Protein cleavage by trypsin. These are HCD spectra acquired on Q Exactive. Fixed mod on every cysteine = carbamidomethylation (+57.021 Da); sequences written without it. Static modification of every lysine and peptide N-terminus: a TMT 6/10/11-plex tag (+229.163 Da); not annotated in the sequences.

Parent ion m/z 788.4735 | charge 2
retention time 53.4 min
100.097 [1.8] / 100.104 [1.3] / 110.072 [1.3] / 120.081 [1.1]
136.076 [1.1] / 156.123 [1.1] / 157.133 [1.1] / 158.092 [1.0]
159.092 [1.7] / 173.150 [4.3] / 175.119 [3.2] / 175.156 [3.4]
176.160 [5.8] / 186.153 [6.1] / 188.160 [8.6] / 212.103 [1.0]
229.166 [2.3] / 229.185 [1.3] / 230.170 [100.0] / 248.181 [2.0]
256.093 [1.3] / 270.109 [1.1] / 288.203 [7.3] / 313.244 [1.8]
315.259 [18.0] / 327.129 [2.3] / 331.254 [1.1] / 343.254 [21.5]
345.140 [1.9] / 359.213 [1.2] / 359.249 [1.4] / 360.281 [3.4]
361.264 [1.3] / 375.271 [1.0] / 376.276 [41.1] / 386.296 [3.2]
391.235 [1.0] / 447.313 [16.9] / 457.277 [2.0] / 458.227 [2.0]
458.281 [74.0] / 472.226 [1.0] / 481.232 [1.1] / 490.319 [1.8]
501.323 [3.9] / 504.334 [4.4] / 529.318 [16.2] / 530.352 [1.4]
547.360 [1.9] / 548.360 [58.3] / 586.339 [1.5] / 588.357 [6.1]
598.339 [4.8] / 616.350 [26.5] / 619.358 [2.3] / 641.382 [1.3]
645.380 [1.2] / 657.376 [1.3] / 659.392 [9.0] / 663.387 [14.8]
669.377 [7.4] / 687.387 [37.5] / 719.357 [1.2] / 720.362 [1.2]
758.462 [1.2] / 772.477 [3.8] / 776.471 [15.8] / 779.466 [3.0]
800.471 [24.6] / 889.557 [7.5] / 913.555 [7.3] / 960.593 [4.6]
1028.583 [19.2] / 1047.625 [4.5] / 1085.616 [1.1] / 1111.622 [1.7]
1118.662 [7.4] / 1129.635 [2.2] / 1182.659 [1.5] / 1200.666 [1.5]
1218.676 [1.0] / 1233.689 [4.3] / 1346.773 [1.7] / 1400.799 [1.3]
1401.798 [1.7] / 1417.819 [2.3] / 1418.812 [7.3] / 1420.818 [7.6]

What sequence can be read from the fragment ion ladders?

The precursor sits at m/z 788.4735 with charge 2+, so the neutral mass is 1574.932 Da.

Reading from the C-terminal end, the y series starts at water plus a proton (19.018):
y1 376.276: +357.258 = K(+229.16)
y2 447.313: +71.037 = A
y3 548.360: +101.047 = T
y4 663.387: +115.027 = D
y5 776.471: +113.084 = L/I
y6 889.557: +113.086 = L/I
y7 960.593: +71.036 = A
y8 1047.625: +87.032 = S
y9 1118.662: +71.037 = A
y10 1233.689: +115.027 = D
How far from the last y ion to MH+? 342.25 = L/I with the terminal +229.16

b series (read from the N-terminus; start 1.007, a proton):
b1 343.254: +342.247 = L/I with the terminal +229.16
b2 458.281: +115.027 = D
b3 529.318: +71.037 = A
b4 616.350: +87.032 = S
b5 687.387: +71.037 = A
b6 800.471: +113.084 = L/I
b7 913.555: +113.084 = L/I
b8 1028.583: +115.028 = D
b9 1129.635: +101.052 = T
b10 1200.666: +71.031 = A
From: last b ion; to: whole peptide (MH+ - H2O); difference: 357.26 = K(+229.16)

So the match is LDASAILDTAK, and its mass works out to 1574.929 Da. The ladders do not distinguish L from I.

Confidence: near certain, 99%
What each peak is:
* 230.170 = whole tag
* 315.259 = a1
* 343.254 = b1
* 345.140 = int. DASA
* 359.249 = y1-NH3
* 376.276 = y1
* 447.313 = y2
* 458.281 = b2
* 501.323 = a3
* 529.318 = b3
* 530.352 = y3-H2O
* 548.360 = y3
* 588.357 = a4
* 598.339 = b4-H2O
* 616.350 = b4
* 645.380 = y4-H2O
* 659.392 = a5
* 663.387 = y4
* 669.377 = b5-H2O
* 687.387 = b5
* 758.462 = y5-H2O
* 772.477 = a6
* 776.471 = y5
* 779.466 = precursor-H2O^2+
* 800.471 = b6
* 889.557 = y6
* 913.555 = b7
* 960.593 = y7
* 1028.583 = b8
* 1047.625 = y8
* 1111.622 = b9-H2O
* 1118.662 = y9
* 1129.635 = b9
* 1182.659 = b10-H2O
* 1200.666 = b10
* 1233.689 = y10